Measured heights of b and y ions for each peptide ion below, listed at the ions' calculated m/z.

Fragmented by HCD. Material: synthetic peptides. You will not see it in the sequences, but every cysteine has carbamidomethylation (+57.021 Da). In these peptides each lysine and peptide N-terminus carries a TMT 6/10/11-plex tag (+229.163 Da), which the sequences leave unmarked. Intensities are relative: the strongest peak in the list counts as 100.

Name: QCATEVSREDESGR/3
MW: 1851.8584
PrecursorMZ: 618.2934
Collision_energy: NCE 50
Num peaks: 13
175.119 100 y1
232.140 19 y2
319.172 58 y3
358.229 75 b1
448.215 75 y4
517.747 8 y9++
518.259 85 b2
563.242 20 y5
589.297 45 b3
690.344 41 b4
692.285 23 y6
819.387 34 b5
1495.644 7 y13

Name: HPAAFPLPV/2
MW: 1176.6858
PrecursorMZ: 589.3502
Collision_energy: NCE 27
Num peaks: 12
215.139 100 y2
303.682 3 b4++
367.229 7 b1
377.216 20 b5++
425.276 5 y4
425.742 13 b6++
482.284 9 b7++
530.811 1 b8++
535.319 1 b3
606.356 4 b4
753.424 14 b5
963.561 22 b7

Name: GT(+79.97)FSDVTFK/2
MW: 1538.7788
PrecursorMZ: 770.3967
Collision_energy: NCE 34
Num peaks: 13
287.192 56 b1
376.276 100 y1
468.206 36 b2
523.344 63 y2
615.274 6 b3
624.392 63 y3
702.306 2 b4
723.460 92 y4
817.333 20 b5
838.487 20 y5
916.401 4 b6
925.519 29 y6
1072.588 51 y7